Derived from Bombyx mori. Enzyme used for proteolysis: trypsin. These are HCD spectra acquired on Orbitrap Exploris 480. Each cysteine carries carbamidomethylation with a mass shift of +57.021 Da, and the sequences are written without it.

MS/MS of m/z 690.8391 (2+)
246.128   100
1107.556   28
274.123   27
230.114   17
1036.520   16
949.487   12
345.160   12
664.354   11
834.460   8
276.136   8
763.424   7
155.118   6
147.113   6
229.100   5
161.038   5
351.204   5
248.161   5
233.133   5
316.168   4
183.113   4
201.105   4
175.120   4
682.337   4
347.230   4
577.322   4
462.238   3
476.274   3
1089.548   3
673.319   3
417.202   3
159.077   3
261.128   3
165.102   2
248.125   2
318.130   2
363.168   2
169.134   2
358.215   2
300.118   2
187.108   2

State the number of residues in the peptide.
Length: 13 residues.

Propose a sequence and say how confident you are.
CIASN[Deamidated]AVSTEVTK
Est. probability: 99%
Next best: none close

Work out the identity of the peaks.
  147.113 y(1)
  248.161 y(2)
  347.230 y(3)
  476.274 y(4)
  577.322 y(5)
  664.354 y(6)
  763.424 y(7)
  834.460 y(8)
  949.487 y(9)
  1036.520 y(10)
  1107.556 y(11)
  274.123 b(2)
  345.160 b(3)
  1089.548 y(11)-18
  246.128 a(2)
  159.077 AS internal
  187.108 VS internal
  300.118 STE-18 internal
  318.130 STE internal
  417.202 VSTE internal

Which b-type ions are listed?
b2 and b3.

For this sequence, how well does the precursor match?
Theoretical m/z = 690.8374, thus error = +2.5 ppm.